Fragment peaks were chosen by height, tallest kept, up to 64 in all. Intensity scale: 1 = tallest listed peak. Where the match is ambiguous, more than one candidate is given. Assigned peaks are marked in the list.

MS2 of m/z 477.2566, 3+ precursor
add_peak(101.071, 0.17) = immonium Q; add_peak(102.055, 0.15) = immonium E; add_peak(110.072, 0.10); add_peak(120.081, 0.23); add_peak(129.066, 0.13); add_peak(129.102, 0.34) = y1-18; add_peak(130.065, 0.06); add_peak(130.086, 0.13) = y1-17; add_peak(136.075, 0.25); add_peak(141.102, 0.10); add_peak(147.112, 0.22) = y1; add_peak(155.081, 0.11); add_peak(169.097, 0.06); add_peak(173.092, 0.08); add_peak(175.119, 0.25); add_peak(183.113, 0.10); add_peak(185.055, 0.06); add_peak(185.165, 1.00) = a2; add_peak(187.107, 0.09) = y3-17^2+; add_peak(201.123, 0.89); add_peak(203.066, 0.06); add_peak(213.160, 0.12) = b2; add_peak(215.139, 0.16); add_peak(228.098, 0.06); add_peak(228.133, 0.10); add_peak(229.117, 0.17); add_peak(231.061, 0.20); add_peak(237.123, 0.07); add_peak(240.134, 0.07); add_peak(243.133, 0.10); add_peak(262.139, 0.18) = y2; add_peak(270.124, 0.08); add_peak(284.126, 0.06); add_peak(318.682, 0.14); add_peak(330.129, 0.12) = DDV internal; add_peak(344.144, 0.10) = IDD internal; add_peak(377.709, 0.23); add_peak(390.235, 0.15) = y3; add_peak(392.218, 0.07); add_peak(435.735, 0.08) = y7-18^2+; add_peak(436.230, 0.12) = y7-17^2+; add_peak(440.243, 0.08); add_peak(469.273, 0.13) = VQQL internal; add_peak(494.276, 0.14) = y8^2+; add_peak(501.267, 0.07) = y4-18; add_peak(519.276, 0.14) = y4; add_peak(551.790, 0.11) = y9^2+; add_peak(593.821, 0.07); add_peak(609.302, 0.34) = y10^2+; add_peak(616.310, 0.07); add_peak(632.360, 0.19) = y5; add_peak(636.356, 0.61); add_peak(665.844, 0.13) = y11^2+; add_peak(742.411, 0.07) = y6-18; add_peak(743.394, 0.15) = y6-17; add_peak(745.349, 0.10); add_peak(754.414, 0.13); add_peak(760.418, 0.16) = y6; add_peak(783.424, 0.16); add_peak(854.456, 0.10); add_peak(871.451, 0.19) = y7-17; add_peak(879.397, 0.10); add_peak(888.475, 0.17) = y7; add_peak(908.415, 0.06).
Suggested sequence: VIDDVQQLEKDK 99%
PTMs: none; Calculated monoisotopic mass: 1428.7460 Da; Precursor mass error: +1.4 ppm; Backbone bonds with an ion: 11 of 11; Measured neutral mass: 1428.748 Da; Order taken from the database: none

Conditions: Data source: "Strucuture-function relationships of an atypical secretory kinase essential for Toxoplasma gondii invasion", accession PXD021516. Source species: Toxoplasma gondii GT1. Proteolysis: trypsin. MS/MS acquired on Q Exactive Plus.